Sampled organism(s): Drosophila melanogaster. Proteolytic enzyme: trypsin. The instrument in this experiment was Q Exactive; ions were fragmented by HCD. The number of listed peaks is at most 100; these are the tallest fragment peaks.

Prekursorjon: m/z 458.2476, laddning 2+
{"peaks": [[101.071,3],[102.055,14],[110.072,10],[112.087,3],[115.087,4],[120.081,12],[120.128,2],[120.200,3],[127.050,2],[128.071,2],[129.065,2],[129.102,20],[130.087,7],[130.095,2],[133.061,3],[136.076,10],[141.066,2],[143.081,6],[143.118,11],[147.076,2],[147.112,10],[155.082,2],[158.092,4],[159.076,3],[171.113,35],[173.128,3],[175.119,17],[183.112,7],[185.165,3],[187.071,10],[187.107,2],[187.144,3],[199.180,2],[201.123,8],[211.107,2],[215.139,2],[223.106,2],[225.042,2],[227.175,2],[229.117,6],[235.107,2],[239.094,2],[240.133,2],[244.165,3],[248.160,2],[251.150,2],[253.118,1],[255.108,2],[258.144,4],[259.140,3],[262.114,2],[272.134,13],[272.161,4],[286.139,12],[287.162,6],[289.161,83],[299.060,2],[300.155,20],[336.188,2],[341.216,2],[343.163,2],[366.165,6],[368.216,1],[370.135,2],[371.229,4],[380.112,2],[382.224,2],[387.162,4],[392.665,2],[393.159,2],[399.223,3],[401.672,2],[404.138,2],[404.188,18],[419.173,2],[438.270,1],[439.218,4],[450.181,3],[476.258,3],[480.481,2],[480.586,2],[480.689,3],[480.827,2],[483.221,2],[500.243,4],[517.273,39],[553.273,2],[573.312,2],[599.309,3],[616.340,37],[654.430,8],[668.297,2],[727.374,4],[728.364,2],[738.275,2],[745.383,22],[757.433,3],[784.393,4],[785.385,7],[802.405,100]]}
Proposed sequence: IGEVLDNR
Confidence: secure
PTMs: none | Formula: C38H66N12O14 | Precursor mass error: -1.6 ppm | From protein: Serine/threonine-protein kinase PRP4 homolog (Prp4k, X2JAG8) | Position in protein: 584-591 | Taxon: Drosophila melanogaster
What each peak is:
imm E 102.055
imm R-17 112.087
a(2) 143.118
y(1)-17 158.092
int GE-28 159.076
b(2) 171.113
y(1) 175.119
int GE 187.071
int EV-28 201.123
int EV-18 211.107
int EV 229.117
y(4)^2 259.140
y(2)-17 272.134
a(3) 272.161
int GEV 286.139
y(2) 289.161
b(3) 300.155
int LDN 343.163
a(4) 371.229
y(3)-17 387.162
b(4) 399.223
y(3) 404.188
y(4)-17 500.243
y(4) 517.273
y(5)-17 599.309
y(5) 616.340
y(6)-18 727.374
y(6) 745.383
y(7)-18 784.393
y(7)-17 785.385
y(7) 802.405